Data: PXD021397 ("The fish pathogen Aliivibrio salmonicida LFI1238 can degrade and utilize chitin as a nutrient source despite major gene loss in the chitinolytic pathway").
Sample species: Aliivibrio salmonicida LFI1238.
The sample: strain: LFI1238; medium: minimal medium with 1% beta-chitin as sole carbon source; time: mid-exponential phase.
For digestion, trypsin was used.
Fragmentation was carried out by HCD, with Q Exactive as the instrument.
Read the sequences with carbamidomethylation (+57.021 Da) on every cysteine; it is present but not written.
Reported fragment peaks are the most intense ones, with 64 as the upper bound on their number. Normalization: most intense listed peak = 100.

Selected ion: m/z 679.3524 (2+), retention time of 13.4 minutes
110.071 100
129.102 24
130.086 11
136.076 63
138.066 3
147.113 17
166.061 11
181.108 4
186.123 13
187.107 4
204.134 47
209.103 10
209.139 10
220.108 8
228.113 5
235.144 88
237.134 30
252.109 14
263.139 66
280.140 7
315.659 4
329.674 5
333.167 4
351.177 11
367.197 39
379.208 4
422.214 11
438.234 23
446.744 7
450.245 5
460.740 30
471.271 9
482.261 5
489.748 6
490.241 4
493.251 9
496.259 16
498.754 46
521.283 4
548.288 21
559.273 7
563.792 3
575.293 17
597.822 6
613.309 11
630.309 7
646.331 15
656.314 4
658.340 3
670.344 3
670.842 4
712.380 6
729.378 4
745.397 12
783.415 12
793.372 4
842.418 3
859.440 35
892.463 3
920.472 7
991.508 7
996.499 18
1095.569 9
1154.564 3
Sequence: YVVHNVAHAYGK
Conf.: 0.99
Modifications: none
Precursor error: -2.7 ppm
Protein: Glutamine synthetase (glnA, B6EGQ9)
Species: Aliivibrio salmonicida
Precursor neutral mass: 1356.690 Da
Order taken from the database: none
Ion assignments:
| m/z | ion |
|---|---|
| 147.113 | y1 |
| 204.134 | y2 |
| 367.197 | y3 |
| 438.234 | y4 |
| 575.293 | y5 |
| 646.331 | y6 |
| 745.397 | y7 |
| 859.440 | y8 |
| 996.499 | y9 |
| 498.754 | y9^2 |
| 1095.569 | y10 |
| 548.288 | y10^2 |
| 597.822 | y11^2 |
| 263.139 | b2 |
| 613.309 | b5 |
| 712.380 | b6 |
| 783.415 | b7 |
| 920.472 | b8 |
| 460.740 | b8^2 |
| 991.508 | b9 |
| 496.259 | b9^2 |
| 1154.564 | b10 |
| 129.102 | y1-H2O |
| 130.086 | y1-NH3 |
| 186.123 | y2-H2O |
| 187.107 | y2-NH3 |
| 842.418 | y8-NH3 |
| 490.241 | y9-NH3^2 |
| 235.144 | a2 |
| 670.344 | prec-H2O^2 |
| 670.842 | prec-NH3^2 |
| 181.108 | AH-CO internal |
| 209.103 | AH internal |
| 209.139 | VH-CO internal |
| 237.134 | VH internal |
| 252.109 | HN internal |
| 280.140 | AHA internal |
| 351.177 | VHN internal |
| 379.208 | VAHA internal |
| 422.214 | HNVA internal |
| 450.245 | VVHN internal |
| 110.071 | imm(H) |
| 136.076 | imm(Y) |